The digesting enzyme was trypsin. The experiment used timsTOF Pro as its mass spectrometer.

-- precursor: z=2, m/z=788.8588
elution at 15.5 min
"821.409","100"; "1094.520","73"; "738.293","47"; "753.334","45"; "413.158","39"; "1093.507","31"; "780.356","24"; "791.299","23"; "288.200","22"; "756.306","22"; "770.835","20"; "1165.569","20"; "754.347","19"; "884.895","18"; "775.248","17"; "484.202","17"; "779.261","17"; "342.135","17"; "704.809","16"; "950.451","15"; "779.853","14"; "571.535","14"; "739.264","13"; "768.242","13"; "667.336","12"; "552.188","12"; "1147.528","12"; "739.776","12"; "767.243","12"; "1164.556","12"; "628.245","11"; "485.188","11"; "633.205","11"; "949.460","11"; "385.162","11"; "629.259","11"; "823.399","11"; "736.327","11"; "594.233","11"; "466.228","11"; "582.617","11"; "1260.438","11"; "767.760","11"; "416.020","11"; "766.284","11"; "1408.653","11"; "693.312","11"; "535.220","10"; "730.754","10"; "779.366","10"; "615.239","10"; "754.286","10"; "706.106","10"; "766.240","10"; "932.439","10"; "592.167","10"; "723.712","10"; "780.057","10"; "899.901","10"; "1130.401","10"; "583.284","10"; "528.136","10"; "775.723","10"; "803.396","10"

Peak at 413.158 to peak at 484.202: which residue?
A gap of 71.044 fits alanine (A), residue mass 71.037.

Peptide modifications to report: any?
No.

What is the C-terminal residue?
Arginine, R.

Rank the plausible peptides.
APEDAGSQPGSYEIR (0.99)

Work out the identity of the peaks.
821.409  y7
738.293  b8-H2O
753.334  y14++
413.158  b4
1093.507  y10
780.356  p-NH3++
288.200  y2
756.306  b8
484.202  b5
704.809  y13++
779.853  p-H2O++
667.336  y5
1147.528  y11-NH3
1164.556  y11
628.245  b7
949.460  y8
466.228  y8-H2O++
1408.653  y13
932.439  y8-NH3
803.396  y7-H2O

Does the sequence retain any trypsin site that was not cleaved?
No.

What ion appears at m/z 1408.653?
You are looking at y13 at m/z 1408.653, which corresponds to the last 13 residues (EDAGSQPGSYEIR), charge 1+.